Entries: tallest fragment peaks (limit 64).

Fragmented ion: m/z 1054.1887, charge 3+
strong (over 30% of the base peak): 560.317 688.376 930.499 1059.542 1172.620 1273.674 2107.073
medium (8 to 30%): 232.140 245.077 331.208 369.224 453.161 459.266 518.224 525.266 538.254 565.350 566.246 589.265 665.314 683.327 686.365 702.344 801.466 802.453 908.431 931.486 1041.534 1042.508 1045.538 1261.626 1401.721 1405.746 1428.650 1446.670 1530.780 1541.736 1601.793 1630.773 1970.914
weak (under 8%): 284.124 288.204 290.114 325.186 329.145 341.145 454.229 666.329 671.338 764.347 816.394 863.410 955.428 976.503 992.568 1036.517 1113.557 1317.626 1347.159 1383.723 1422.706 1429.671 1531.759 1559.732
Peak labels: 232.140: y2; 331.208: y3; 459.266: y4; 560.317: y5; 688.376: y6; 801.466: y7; 930.499: y8; 1059.542: y9; 1172.620: y10; 1273.674: y11; 1401.721: y12; 1530.780: y13; 1601.793: y14; 1036.517: y18^2; 683.327: b6; 1317.626: b11; 1446.670: b12; 1559.732: b13; 1630.773: b14; 671.338: y6-NH3; 1041.534: y9-H2O; 1042.508: y9-NH3; 1383.723: y12-H2O; 453.161: b4-H2O; 566.246: b5-H2O; 665.314: b6-H2O; 908.431: b8-H2O; 1428.650: b12-H2O; 1541.736: b13-H2O; 1970.914: b17-H2O; 1531.759: a13; 245.077: internal-ED; 329.145: internal-AEQ
Suggested sequence: EPEDIVKDYLDEIAEQTLEEIQTQVGR
Probability correct: 99%
Alternative assignments: nothing close
Molecular formula: C136H218N34O52; Matched intensity: 63%; Cleavages seen: 17 of 26; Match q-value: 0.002; From protein: Hsp70 protein (SMACR_08182, A0A8S8ZNT1); Protein positions: 233-259; Measured neutral mass: 3159.544 Da

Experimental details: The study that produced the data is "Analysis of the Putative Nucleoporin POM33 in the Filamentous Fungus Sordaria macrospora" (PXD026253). Organism: Sordaria macrospora. The study asks which proteins interact with the putative nucleoporin POM33 in Sordaria macrospora, and whether it anchors the STRIPAK complex. TagRFP-T pulldowns from a POM33-TagRFP-T complemented deletion strain were compared with a free TagRFP-T control strain, with three biological replicates in two independent experiments, followed by label-free quantification. Conditions of this sample: material: mycelium; medium: biomalt maize medium (BMM), liquid; time: 3 days growth; extract: anti-TagRFP-T pulldown, in-gel tryptic digest. Proteolysis was carried out with trypsin. The mass spectrometer used for acquisition was Q Exactive HF. Charge deconvolution was applied to those fragments whose charge was readable.